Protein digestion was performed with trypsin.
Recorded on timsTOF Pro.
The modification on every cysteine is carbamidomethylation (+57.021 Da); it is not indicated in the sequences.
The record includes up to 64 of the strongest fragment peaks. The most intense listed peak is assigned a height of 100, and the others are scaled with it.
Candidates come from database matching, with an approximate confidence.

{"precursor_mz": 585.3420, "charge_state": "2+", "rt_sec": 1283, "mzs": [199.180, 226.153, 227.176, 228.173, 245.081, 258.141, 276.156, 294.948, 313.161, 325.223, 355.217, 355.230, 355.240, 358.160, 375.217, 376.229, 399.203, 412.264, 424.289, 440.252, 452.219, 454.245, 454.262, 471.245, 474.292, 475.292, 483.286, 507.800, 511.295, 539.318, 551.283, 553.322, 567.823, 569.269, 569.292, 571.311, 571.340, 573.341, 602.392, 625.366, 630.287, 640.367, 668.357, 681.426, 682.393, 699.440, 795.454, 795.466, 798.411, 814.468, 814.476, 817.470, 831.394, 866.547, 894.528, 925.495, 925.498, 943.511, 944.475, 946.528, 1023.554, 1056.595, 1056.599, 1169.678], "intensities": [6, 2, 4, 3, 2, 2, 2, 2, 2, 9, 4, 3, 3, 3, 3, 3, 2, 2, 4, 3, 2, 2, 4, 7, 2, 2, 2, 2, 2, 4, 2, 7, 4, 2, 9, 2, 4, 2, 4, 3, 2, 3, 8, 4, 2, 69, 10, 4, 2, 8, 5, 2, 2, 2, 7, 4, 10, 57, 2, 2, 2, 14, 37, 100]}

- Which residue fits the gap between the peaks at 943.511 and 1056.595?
  Observed difference: 113.084. Matching residue: leucine or isoleucine (L/I). Residue mass: 113.084.

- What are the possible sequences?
  1. LLEDPKVVEK	99%

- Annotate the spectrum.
  199.180 → a2
226.153 → int PK
227.176 → b2
228.173 → int KV
258.141 → y2-H2O
276.156 → y2
325.223 → int PKV
358.160 → int LED
440.252 → int DPKV
471.245 → b4
474.292 → y4
602.392 → y5
681.426 → y6-H2O
699.440 → y6
795.466 → b7
814.468 → y7
894.528 → b8
925.498 → y8-H2O
943.511 → y8
1056.595 → y9
1169.678 → parent

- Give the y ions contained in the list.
  y2, y4, y5, y6, y7, y8 and y9.

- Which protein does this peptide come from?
  TadC-related pilus assembly protein CpaH (cpaH, A0A0H3CC31), residues 128 to 137.

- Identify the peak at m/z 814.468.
  The peak at m/z 814.468 comes from y7, that is, the last 7 residues (DPKVVEK), charge 1+.